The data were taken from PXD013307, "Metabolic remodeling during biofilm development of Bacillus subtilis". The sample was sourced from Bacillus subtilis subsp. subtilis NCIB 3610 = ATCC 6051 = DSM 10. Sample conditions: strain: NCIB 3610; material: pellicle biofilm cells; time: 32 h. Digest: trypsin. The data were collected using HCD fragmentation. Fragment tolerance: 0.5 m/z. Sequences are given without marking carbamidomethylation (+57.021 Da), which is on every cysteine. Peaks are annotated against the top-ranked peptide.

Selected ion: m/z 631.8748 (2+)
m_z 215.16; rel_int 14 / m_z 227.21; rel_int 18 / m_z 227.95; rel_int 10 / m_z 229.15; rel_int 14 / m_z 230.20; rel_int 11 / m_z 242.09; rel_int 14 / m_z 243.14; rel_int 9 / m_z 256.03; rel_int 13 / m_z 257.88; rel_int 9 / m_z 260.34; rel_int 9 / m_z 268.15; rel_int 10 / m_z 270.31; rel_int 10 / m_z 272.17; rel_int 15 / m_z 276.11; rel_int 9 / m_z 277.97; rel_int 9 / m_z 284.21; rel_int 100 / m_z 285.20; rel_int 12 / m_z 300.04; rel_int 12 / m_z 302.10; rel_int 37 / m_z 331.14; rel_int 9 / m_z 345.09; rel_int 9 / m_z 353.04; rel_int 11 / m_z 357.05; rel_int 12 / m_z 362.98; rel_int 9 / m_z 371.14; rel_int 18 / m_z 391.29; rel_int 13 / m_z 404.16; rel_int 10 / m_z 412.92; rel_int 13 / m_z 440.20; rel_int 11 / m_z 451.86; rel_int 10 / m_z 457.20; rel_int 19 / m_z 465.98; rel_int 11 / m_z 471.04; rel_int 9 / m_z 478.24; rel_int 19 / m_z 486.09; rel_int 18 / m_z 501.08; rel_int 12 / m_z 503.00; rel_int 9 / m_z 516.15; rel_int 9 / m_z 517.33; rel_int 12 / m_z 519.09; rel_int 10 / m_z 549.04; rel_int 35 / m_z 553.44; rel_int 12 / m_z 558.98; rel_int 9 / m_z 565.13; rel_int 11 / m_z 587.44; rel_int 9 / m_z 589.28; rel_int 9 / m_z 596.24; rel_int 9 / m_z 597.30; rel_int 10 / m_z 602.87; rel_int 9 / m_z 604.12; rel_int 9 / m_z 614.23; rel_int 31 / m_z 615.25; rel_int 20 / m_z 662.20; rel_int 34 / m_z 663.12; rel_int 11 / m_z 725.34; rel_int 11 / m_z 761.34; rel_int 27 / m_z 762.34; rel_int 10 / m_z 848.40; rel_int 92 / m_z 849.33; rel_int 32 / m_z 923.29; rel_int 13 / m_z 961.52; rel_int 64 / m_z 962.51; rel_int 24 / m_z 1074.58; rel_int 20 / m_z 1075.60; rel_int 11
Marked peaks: 277.97 is y(2) | 284.21 is b(3)-H2O | 302.10 is b(3) | 391.29 is y(3) | 478.24 is y(4) | 549.04 is y(5) | 662.20 is y(6) | 663.12 is y(6) M+1 | 761.34 is y(7) | 762.34 is y(7) M+1 | 848.40 is y(8) | 849.33 is y(8) M+1 | 961.52 is y(9) | 962.51 is y(9) M+1 | 1074.58 is y(10) | 1075.60 is y(10) M+1
Suggested sequence: STLLSVLASLMK
Match confidence: 99%
Modified residues: none
Elemental formula: C56H103N13O17S
Mass error: +2.8 ppm
Bonds covered: 9 of 11
Protein match: Putative HMP/thiamine import ATP-binding protein YkoD (ykoD, O34362)
Position in protein: 334-345
Taxon: Bacillus subtilis
Neutral mass: 1261.735 Da